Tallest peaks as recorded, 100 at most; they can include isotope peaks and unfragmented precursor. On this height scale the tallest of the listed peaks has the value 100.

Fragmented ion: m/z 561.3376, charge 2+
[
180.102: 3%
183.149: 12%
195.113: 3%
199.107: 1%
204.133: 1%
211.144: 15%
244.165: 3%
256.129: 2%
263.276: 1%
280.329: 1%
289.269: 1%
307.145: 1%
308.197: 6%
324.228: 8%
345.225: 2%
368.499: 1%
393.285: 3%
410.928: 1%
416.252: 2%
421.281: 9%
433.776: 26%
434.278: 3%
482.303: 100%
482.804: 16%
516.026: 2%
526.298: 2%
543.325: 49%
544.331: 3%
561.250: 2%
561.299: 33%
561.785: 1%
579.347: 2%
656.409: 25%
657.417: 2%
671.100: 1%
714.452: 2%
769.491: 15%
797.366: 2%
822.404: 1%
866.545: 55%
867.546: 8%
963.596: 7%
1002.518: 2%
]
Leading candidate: SAPPILPISAR (prob. 99%)
Chemical formula: C51H88N14O14
Precursor mass error: +0.2 ppm
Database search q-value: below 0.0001
Protein: C-type cytochrome, putative (CT2026, Q8KAX5)
Position in protein: 66-76
Peak labels: 482.30 is y9^2+, 866.55 is y8, 543.33 is y5, 433.78 is y8^2+, 656.41 is y6, 482.80 is y9^2+ isotope, 769.49 is y7, 211.14 is int PI, 183.15 is int PI-CO, 421.28 is int PPIL, 324.23 is int PIL, 867.55 is y8 isotope, 963.60 is y9, 308.20 is int PPI, 195.11 is int PP, 434.28 is y8^2+ isotope, 544.33 is y5 isotope, 256.13 is b3, 526.30 is y5-NH3, 657.42 is y6 isotope, 579.35 is b6

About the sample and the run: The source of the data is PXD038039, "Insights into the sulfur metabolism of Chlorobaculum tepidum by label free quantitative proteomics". The sample under study is from Chlorobaculum tepidum TLS. Sample conditions: material: whole cell lysate; time: 20 hours post incubation. The digesting enzyme was trypsin. How were the ions fragmented? By HCD.